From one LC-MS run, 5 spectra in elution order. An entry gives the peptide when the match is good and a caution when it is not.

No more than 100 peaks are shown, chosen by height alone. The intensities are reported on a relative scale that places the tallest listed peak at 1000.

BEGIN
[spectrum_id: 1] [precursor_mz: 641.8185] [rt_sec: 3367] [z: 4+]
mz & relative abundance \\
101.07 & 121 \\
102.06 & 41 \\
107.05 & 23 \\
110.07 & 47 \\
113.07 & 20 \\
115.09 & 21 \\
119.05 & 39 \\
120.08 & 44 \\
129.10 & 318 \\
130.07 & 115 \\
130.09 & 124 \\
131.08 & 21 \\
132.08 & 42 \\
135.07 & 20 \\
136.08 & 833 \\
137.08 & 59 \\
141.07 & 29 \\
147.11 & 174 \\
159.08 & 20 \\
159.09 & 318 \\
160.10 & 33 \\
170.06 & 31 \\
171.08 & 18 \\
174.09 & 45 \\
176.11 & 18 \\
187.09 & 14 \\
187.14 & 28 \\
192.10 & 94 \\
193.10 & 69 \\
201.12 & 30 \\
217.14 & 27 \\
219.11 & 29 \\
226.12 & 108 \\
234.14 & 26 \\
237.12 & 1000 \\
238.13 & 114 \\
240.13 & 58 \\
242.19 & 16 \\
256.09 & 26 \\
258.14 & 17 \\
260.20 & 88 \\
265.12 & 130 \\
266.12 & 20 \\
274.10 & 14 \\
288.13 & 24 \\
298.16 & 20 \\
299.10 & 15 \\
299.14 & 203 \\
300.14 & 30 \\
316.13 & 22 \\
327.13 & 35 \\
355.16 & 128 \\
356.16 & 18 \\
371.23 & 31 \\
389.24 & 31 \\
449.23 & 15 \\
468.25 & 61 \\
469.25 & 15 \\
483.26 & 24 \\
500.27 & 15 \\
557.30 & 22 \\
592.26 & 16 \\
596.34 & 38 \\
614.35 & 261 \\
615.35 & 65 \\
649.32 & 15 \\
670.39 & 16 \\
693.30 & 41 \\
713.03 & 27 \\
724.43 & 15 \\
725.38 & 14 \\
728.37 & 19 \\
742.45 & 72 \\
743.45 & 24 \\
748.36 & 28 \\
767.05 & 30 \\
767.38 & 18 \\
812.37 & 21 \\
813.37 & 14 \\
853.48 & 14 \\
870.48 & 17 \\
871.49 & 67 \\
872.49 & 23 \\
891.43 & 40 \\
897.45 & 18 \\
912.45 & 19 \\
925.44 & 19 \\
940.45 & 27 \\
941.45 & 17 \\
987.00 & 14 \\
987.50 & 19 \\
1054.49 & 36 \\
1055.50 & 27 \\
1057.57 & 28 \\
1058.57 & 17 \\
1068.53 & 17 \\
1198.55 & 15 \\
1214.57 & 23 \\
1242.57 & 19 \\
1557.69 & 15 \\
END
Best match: TYYYNNRTLESTWEKPQELK picked at isotope +1
Probability: 0.98
Fragment matches: {"237.12": "a2", "136.08": "immonium Y", "159.09": "immonium W", "129.10": "y1-H2O", "614.35": "y5", "299.14": "int. YY-CO", "147.11": "y1", "265.12": "b2", "355.16": "int. PQE", "130.09": "y1-NH3", "101.07": "immonium Q", "238.13": "a2 M+1", "226.12": "int. PQ", "260.20": "y2", "742.45": "y6", "871.49": "y7", "615.35": "y5 M+1", "468.25": "int. PQEL", "137.08": "immonium Y M+1", "240.13": "int. EK-H2O", "102.06": "immonium E", "596.34": "y5-H2O", "327.13": "int. YY", "160.10": "immonium W M+1", "371.23": "y3-H2O", "389.24": "y3", "767.05": "y18 3+", "300.14": "int. YY-CO M+1", "1057.57": "y8", "483.26": "int. EKPQ", "743.45": "y6 M+1", "288.13": "int. TW", "316.13": "int. WE", "266.12": "b2 M+1", "987.50": "y16 2+ M+1", "767.38": "y18 3+ M+1", "356.16": "int. PQE M+1", "258.14": "int. EK", "1058.57": "y8 M+1", "1068.53": "y17 2+", "242.19": "y2-H2O", "724.43": "y6-H2O", "500.27": "y4-NH3", "469.25": "int. PQEL M+1", "987.00": "y16 2+", "853.48": "y7-H2O"}

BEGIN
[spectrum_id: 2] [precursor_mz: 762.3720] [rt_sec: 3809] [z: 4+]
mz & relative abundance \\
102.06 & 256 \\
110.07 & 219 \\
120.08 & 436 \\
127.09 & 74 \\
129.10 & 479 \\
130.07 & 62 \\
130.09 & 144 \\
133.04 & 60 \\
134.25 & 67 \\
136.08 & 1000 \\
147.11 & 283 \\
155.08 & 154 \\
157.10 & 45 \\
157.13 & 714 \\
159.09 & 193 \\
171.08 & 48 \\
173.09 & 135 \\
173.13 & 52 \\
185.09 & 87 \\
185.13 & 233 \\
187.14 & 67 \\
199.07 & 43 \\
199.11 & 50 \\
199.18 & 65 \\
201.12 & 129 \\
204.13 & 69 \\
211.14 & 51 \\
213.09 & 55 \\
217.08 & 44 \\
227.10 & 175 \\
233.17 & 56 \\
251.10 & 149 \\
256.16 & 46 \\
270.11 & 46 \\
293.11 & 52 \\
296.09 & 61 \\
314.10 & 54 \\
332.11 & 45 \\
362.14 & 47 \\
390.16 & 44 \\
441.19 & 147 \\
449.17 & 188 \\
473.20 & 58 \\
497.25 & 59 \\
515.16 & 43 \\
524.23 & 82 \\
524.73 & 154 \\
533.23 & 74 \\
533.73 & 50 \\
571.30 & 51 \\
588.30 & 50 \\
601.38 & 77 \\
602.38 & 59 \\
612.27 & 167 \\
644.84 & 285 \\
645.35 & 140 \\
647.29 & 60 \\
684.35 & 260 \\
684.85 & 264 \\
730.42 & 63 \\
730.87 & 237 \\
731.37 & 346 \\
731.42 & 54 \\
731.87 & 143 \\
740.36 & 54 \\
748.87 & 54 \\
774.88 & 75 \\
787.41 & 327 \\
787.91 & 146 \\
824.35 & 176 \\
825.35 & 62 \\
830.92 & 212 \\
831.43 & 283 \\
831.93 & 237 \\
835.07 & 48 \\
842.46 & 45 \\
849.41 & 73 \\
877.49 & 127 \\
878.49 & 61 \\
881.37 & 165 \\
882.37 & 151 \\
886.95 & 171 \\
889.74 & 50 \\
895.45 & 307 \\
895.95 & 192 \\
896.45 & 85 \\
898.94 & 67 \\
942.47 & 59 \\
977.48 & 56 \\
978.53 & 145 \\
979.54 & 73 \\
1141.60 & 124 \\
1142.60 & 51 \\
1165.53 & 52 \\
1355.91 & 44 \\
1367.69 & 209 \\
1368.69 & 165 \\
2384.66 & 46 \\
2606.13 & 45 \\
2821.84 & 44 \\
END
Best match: ALPN[+0.9840]GRDAPDGPSVEAEPEYTFEGLRQK picked at isotope +2
Probability: 0.90
Fragment matches: {"136.08": "immonium Y", "157.13": "a2", "129.10": "y1-H2O", "120.08": "immonium F", "147.11": "y1", "684.85": "y11 2+ M+1", "684.35": "y11 2+", "102.06": "immonium E", "185.13": "b2", "1367.69": "y11", "612.27": "int. PN[+0.9840]GRDA", "1368.69": "y11 M+1", "978.53": "y8", "130.09": "y1-NH3", "877.49": "y7", "1141.60": "y9", "601.38": "y5", "979.54": "y8 M+1", "730.42": "y6", "878.49": "y7 M+1", "602.38": "y5 M+1", "740.36": "y12-NH3 2+", "748.87": "y12 2+", "731.42": "y6 M+1", "1142.60": "y9 M+1", "571.30": "y9 2+", "270.11": "int. PN[+0.9840]G", "390.16": "int. PEY"}

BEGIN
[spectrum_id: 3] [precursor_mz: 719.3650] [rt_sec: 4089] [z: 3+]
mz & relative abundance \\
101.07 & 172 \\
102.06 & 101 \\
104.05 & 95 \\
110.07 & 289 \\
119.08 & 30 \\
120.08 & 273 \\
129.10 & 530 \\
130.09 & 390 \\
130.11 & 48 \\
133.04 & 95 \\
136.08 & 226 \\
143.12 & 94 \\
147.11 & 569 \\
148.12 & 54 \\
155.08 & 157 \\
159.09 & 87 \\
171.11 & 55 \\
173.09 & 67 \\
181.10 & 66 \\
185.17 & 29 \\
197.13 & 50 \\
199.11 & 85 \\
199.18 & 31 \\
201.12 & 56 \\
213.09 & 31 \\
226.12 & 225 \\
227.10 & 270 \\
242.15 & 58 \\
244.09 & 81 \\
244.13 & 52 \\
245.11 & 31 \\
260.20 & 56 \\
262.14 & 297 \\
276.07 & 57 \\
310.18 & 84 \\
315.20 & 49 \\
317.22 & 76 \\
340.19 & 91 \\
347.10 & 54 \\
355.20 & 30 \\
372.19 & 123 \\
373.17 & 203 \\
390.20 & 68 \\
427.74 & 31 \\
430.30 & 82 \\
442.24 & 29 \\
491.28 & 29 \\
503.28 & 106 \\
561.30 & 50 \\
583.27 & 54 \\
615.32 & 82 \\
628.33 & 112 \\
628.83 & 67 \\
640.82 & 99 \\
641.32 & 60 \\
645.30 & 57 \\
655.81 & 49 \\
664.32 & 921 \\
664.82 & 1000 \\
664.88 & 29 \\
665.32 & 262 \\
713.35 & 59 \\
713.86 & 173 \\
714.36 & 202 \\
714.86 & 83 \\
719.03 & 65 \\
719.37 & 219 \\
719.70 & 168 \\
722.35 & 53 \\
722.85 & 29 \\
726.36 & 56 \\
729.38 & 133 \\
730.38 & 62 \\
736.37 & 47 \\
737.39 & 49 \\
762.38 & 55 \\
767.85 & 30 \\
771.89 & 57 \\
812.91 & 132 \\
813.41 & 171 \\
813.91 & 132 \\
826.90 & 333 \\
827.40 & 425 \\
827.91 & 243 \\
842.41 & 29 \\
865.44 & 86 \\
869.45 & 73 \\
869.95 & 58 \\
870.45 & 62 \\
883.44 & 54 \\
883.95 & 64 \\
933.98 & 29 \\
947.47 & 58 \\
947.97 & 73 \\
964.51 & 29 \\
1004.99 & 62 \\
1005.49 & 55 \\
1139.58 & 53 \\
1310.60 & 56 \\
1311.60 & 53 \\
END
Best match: FRRFFQVAC[+57.0215]DVPELQDK picked at isotope +1
Probability: 0.99
Fragment matches: {"664.82": "b10 2+ M+1", "664.32": "b10 2+", "147.11": "y1", "129.10": "y1-H2O", "827.40": "b13 2+ M+1", "130.09": "y1-NH3", "826.90": "b13 2+", "262.14": "y2", "120.08": "immonium F", "665.32": "b10 2+ M+2", "827.91": "b13 2+ M+2", "719.37": "precursor 3+ M+1", "373.17": "y3-NH3", "714.36": "b11 2+ M+1", "713.86": "b11 2+", "101.07": "immonium Q", "719.70": "precursor 3+ M+2", "729.38": "y6", "372.19": "y3-H2O", "503.28": "y4", "102.06": "immonium E", "133.04": "immonium C(cam)", "340.19": "int. PEL", "865.44": "b6-NH3", "714.86": "b11 2+ M+2", "947.97": "b15 2+ M+1", "390.20": "y3", "719.03": "precursor 3+", "883.95": "b14 2+ M+1", "1004.99": "b16 2+", "730.38": "y6 M+1", "713.35": "precursor-NH3 3+", "947.47": "b15 2+", "1310.60": "b10-NH3", "1005.49": "b16 2+ M+1", "762.38": "b12 2+", "148.12": "y1 M+1", "883.44": "b14 2+", "583.27": "int. PELQD", "347.10": "int. AC[+57.0215]D", "1311.60": "b10-NH3 M+1", "244.13": "y2-H2O", "737.39": "b5-NH3", "655.81": "b10-NH3 2+", "130.11": "y1-H2O M+1", "245.11": "y2-NH3", "491.28": "b7 2+", "964.51": "b7-NH3"}

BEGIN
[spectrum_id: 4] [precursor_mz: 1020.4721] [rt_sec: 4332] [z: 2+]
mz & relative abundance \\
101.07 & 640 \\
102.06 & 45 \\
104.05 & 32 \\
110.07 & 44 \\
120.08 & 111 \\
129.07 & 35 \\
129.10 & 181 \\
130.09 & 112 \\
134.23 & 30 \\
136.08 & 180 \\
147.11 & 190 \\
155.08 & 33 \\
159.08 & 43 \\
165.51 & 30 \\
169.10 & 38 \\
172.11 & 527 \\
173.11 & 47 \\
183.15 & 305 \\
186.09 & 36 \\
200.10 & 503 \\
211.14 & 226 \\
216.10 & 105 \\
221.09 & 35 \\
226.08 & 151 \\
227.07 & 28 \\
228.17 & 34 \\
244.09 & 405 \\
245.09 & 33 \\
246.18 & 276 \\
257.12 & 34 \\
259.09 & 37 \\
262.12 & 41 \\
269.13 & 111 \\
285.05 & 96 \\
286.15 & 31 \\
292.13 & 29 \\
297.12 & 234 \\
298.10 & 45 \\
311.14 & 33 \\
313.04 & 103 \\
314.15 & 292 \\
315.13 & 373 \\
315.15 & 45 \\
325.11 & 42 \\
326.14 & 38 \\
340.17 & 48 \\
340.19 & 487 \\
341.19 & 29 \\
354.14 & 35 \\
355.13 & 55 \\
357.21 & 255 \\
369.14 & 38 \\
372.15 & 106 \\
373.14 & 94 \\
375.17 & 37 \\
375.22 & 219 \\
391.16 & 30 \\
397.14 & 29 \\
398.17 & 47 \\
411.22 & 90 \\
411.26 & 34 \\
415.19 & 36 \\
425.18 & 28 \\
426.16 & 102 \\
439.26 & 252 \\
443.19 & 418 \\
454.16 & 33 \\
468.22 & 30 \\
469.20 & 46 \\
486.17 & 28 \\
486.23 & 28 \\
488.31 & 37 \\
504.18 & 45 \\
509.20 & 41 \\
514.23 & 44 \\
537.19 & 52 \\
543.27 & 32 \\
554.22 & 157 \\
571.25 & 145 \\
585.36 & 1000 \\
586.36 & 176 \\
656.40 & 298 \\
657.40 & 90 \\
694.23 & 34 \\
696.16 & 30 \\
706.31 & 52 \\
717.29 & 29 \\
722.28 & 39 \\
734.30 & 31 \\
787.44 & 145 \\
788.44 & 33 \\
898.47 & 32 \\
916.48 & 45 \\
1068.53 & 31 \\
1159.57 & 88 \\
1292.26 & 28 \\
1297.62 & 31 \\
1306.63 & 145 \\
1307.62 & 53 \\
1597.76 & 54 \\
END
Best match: [+57.0215]-AANEAGYFNEEMAPIEVK
Probability: 0.80
Fragment matches: {"585.36": "y5", "101.07": "a1", "172.11": "a2", "200.10": "b2", "340.19": "int. PIE", "443.19": "b4", "244.09": "int. NE", "315.13": "int. ANE", "183.15": "int. PI-CO", "656.40": "y6", "314.15": "b3", "246.18": "y2", "357.21": "y3-H2O", "439.26": "int. PIEV", "297.12": "b3-NH3", "211.14": "int. PI", "375.22": "y3", "147.11": "y1", "129.10": "y1-H2O", "136.08": "immonium Y", "586.36": "y5 M+1", "554.22": "b6-NH3", "226.08": "int. NE-H2O", "1306.63": "y11", "787.44": "y7", "571.25": "b6", "130.09": "y1-NH3", "120.08": "immonium F", "372.15": "int. NEAG", "216.10": "int. NE-CO", "426.16": "b4-NH3", "373.14": "int. NEE", "657.40": "y6 M+1", "411.22": "int. APIE", "1159.57": "y10", "355.13": "int. NEE-H2O", "1597.76": "y14", "1307.62": "y11 M+1", "706.31": "a7", "173.11": "a2 M+1", "315.15": "b3 M+1", "504.18": "int. NEEM", "916.48": "y8", "102.06": "immonium E", "514.23": "b5", "262.12": "int. FN", "169.10": "int. AP", "259.09": "int. EE", "488.31": "y4", "415.19": "a4", "186.09": "int. AN", "221.09": "int. GY", "129.07": "b1", "228.17": "y2-H2O", "788.44": "y7 M+1", "311.14": "int. YF", "245.09": "int. NE M+1", "898.47": "y8-H2O", "104.05": "immonium M", "734.30": "b7", "286.15": "a3", "391.16": "int. FNE", "717.29": "b7-NH3", "292.13": "int. AGY", "341.19": "int. PIE M+1", "486.23": "a5", "425.18": "b4-H2O"}

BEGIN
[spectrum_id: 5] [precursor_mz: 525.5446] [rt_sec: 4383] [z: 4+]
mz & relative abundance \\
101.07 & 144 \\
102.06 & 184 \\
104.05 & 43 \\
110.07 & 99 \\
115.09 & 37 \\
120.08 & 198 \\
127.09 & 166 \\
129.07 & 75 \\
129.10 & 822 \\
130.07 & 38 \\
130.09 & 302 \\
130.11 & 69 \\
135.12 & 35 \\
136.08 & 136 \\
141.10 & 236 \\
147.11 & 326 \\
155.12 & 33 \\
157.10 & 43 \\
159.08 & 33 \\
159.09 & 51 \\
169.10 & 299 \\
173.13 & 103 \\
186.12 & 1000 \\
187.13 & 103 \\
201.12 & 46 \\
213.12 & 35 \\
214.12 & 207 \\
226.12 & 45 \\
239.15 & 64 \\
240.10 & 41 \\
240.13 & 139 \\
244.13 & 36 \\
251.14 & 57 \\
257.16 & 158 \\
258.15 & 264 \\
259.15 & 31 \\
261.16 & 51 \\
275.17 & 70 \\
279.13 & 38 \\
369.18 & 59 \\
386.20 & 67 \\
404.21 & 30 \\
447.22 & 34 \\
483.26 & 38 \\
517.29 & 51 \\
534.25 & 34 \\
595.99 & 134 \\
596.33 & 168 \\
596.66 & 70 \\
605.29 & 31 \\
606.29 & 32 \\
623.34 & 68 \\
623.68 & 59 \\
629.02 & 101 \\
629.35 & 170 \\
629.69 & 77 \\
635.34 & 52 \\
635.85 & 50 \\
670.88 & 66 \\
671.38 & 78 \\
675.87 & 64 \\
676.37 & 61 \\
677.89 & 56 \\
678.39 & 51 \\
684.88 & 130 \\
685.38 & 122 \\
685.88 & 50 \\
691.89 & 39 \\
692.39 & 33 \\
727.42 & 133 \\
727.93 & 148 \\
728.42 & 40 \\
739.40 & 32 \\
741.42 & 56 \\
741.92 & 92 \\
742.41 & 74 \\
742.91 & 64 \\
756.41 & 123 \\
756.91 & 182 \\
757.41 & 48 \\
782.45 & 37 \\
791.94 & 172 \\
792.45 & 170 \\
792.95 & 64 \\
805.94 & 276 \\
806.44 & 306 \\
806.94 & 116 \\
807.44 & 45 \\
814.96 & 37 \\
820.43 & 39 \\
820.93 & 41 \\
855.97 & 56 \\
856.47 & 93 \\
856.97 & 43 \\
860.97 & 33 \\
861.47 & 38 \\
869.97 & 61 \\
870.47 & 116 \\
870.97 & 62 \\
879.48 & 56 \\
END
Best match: NVVGGQRAAWRVLSSIEQK picked at isotope +1
Probability: 0.90
Fragment matches: {"186.12": "a2", "129.10": "y1-H2O", "147.11": "y1", "130.09": "y1-NH3", "258.15": "y2-NH3", "214.12": "b2", "102.06": "immonium E", "629.35": "y17 3+ M+1", "596.33": "y16 3+ M+1", "257.16": "y2-H2O", "101.07": "immonium Q", "595.99": "y16 3+", "187.13": "a2 M+1", "629.02": "y17 3+", "856.47": "y15-H2O 2+ M+1", "629.69": "y17 3+ M+2", "596.66": "y16 3+ M+2", "275.17": "y2", "130.11": "y1-H2O M+1", "386.20": "y3-H2O", "855.97": "y15-H2O 2+", "159.09": "immonium W", "856.97": "y15-H2O 2+ M+2", "739.40": "b14-NH3 2+", "259.15": "y2-NH3 M+1", "404.21": "y3"}

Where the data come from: Sample species: Mus musculus. Sample conditions: fraction: SAX fraction pH 3. The digesting enzyme was trypsin. Spectra were acquired by HCD fragmentation.